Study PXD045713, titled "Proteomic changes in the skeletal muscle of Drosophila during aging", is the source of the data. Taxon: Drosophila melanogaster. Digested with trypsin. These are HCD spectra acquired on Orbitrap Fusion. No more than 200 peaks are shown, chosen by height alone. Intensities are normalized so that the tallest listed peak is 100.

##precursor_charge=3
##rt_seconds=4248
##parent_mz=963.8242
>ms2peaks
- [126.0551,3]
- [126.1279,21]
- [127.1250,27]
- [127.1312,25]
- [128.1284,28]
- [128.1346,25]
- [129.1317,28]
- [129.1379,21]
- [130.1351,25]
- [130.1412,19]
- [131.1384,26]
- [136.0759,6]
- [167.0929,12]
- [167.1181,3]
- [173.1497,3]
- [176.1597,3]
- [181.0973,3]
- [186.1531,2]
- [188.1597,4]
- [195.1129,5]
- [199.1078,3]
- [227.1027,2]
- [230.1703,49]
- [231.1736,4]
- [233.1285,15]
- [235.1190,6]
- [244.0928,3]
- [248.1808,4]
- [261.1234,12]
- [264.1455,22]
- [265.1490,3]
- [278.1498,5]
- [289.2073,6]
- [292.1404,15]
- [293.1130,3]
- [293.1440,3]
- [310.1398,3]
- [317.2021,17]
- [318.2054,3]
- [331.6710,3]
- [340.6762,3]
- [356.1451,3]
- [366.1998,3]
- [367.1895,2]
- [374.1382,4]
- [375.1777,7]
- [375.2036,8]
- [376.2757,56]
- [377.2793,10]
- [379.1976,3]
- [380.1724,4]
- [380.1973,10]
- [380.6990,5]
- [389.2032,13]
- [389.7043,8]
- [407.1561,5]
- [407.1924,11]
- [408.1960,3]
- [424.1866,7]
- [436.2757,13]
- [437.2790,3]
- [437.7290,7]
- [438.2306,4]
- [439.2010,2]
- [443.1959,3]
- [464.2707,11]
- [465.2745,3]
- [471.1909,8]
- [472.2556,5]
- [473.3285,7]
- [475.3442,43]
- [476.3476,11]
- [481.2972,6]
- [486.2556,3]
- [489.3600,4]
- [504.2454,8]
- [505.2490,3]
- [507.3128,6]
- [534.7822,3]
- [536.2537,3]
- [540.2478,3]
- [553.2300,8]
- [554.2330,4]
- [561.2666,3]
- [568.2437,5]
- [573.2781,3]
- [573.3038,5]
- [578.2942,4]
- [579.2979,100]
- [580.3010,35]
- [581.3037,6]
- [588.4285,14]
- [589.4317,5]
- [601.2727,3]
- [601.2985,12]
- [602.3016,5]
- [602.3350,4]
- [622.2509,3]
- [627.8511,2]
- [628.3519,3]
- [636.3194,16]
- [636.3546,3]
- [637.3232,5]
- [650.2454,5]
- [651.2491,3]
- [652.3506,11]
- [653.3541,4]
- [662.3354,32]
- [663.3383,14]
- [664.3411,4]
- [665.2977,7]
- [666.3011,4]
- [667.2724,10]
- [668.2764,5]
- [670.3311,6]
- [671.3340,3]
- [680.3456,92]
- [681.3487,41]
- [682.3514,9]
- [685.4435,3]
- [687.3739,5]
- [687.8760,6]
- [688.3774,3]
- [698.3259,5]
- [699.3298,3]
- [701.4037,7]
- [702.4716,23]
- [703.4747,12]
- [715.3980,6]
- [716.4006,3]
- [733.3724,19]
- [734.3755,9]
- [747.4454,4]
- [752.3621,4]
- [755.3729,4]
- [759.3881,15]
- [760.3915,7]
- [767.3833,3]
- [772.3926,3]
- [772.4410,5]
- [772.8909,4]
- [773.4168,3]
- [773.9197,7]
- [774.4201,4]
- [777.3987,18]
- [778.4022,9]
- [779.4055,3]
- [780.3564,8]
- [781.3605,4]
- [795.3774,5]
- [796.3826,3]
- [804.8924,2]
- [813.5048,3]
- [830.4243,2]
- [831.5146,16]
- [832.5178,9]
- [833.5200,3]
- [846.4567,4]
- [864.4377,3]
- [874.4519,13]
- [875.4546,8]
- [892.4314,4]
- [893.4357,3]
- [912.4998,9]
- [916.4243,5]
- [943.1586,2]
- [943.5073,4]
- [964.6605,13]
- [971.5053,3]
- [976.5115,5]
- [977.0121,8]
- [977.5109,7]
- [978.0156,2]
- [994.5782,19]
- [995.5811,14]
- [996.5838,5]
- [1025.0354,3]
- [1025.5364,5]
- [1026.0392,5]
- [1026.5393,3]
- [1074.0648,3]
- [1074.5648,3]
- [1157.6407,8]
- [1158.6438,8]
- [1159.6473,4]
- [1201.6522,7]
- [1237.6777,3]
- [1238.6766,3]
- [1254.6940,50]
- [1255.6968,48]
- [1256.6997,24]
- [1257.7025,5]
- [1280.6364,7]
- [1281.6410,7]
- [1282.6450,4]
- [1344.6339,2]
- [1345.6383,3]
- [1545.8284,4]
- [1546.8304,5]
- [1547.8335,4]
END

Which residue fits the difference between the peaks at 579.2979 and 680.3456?
Observed 101.0477, residue mass 101.0477, matched to threonine (T).

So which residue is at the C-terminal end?
Lysine (K).

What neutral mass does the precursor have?
The neutral mass is 2888.451 Da, from (m/z − 1.00728) × 3.

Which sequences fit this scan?
1. (tmt)-SFDTPPPPM(ox)EPGHPYYENIVK(tmt): 99%

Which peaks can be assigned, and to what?
579.2979 → b(3)
680.3456 → b(4)
376.2757 → y(1)
1254.6940 → y(8)
230.1703 → whole tag
1255.6968 → y(8) M+1
475.3442 → y(2)
681.3487 → b(4) M+1
580.3010 → b(3) M+1
662.3354 → b(4)-H2O
128.1284 → tag reporter
129.1317 → tag reporter
127.1250 → tag reporter
131.1384 → tag reporter
130.1351 → tag reporter
128.1346 → tag reporter
127.1312 → tag reporter
1256.6997 → y(8) M+2
702.4716 → y(4)
129.1379 → tag reporter
126.1279 → tag reporter
130.1412 → tag reporter
994.5782 → y(6)
777.3987 → b(5)
317.2021 → b(1)
831.5146 → y(5)
292.1404 → internal PGH
233.1285 → internal PY-CO
759.3881 → b(5)-H2O
588.4285 → y(3)
995.5811 → y(6) M+1
663.3383 → b(4)-H2O M+1
436.2757 → a(2)
874.4519 → b(6)
261.1234 → internal PY
703.4747 → y(4) M+1
476.3476 → y(2) M+1
652.3506 → a(4)
464.2707 → b(2)
377.2793 → y(1) M+1
667.2724 → internal PYYEN
832.5178 → y(5) M+1
778.4022 → b(5) M+1
682.3514 → b(4) M+2
553.2300 → internal PYYE
1157.6407 → y(7)
780.3564 → internal PYYENI
875.4546 → b(6) M+1
1158.6438 → y(7) M+1
471.1909 → internal PPM(ox)E
1281.6410 → b(10)-CH4SO M+1
1280.6364 → b(10)-CH4SO
424.1866 → internal PYY
665.2977 → internal PPPPM(ox)E
760.3915 → b(5)-H2O M+1
581.3037 → b(3) M+2
235.1190 → internal HP
289.2073 → a(1)
687.8760 → y(9)-H2O^2 M+1
136.0759 → Y immonium
568.2437 → internal PPPM(ox)E
668.2764 → internal PYYEN M+1
996.5838 → y(6) M+2
407.1561 → internal YEN
1257.7025 → y(8) M+3
687.3739 → y(9)-H2O^2
195.1129 → internal PP
589.4317 → y(3) M+1
1546.8304 → y(11) M+1
1545.8284 → y(11)
781.3605 → internal PYYENI M+1
231.1736 → whole tag M+1
653.3541 → a(4) M+1
846.4567 → a(6)
1547.8335 → y(11) M+2
1159.6473 → y(7) M+2
374.1382 → internal PM(ox)E
554.2330 → internal PYYE M+1
664.3411 → b(4)-H2O M+2
943.5073 → a(7)
1282.6450 → b(10)-CH4SO M+2
666.3011 → internal PPPPM(ox)E M+1
1237.6777 → y(8)-NH3
971.5053 → b(7)
536.2537 → internal PPPPM(ox)
293.1130 → internal YE
688.3774 → y(9)-H2O^2 M+2
244.0928 → internal EN
773.4168 → y(11)^2
181.0973 → internal TP-H2O
199.1078 → internal TP
437.2790 → a(2) M+1
1238.6766 → y(8)-NH3 M+1
779.4055 → b(5) M+2
167.1181 → internal PP-CO
1345.6383 → b(10) M+1
685.4435 → y(4)-NH3
465.2745 → b(2) M+1
833.5200 → y(5) M+2
813.5048 → y(5)-H2O
293.1440 → internal PGH M+1
318.2054 → b(1) M+1
628.3519 → y(8)^2 M+1
1344.6339 → b(10)
627.8511 → y(8)^2
439.2010 → internal PPPM(ox)
227.1027 → internal EP

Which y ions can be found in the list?
y1, y2, y3, y4, y5, y6, y7, y8 and y11.

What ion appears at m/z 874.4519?
m/z 874.4519, ion b(6), the first 6 residues (SFDTPP), charge 1+.

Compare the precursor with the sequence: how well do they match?
Computed m/z 963.8226, giving +1.6 ppm error.